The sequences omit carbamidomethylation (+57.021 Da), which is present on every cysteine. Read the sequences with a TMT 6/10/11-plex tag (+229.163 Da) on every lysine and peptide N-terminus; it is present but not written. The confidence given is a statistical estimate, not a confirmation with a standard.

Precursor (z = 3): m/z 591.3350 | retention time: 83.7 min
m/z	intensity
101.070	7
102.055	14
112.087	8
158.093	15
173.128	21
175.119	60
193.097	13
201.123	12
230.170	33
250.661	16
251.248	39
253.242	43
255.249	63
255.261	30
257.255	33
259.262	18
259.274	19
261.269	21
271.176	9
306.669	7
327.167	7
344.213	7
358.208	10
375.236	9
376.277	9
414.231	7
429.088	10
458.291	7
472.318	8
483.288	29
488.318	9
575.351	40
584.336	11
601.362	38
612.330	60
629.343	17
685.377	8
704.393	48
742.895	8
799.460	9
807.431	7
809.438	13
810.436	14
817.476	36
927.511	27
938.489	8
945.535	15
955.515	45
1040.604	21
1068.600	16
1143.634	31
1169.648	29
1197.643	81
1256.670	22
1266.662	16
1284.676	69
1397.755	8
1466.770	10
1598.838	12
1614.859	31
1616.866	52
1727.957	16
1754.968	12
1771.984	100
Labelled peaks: 175.12 (y1 +R), 375.24 (y3 +SI), 488.32 (y4 +L), 575.35 (y5 +S), 704.39 (y6 +E), 817.48 (y7 +L), 945.54 (y8 +Q), 1143.63 (y10 +PT), 344.21 (b1 +N), 250.66 (b2 2+ +R), 414.23 (b5 2+ +EPT), 955.52 (b6 +Q), 1068.60 (b7 +L), 1197.64 (b8 +E), 1284.68 (b9 +S), 1397.76 (b10 +L), 742.90 (b11 2+ +S), 158.09 (y1-NH3), 271.18 (y2-NH3), 358.21 (y3-NH3), 799.46 (y7-H2O), 483.29 (b2-NH3), 612.33 (b3-NH3), 306.67 (b3-NH3 2+), 809.44 (b5-H2O), 810.44 (b5-NH3), 938.49 (b6-NH3), 1266.66 (b9-H2O), 1466.77 (b11-H2O), 472.32 (a2), 601.36 (a3), 1040.60 (a7), 1169.65 (a8), 1771.98 (p), 173.13 (internal-SL-CO), 201.12 (internal-SL), 327.17 (internal-PTQ), 101.07 (imm Q), 102.06 (imm E), 112.09 (imm R-NH3), 230.17 (cleaved tag)
Sequence: NREPTQLESLSIR - firm, 99%
Formula: C72[13C]4H131N22[15N]O25; Calculated monoisotopic mass: 1770.9791 Da; Matched intensity: 66%; Bonds covered: 11 of 12; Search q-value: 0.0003; Species: Cyprinodon variegatus; Precursor neutral mass: 1770.983 Da

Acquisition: Material from Cyprinodon variegatus was analysed. Recorded for this sample: run type: fraction series; material: liver; sex: male; TMT mix: 5 ethinyl estradiol 100 ng/L pools and 5 solvent control (DMSO) pools; time: 7 days exposure. Digestion enzyme: trypsin. Run on LTQ Orbitrap Elite.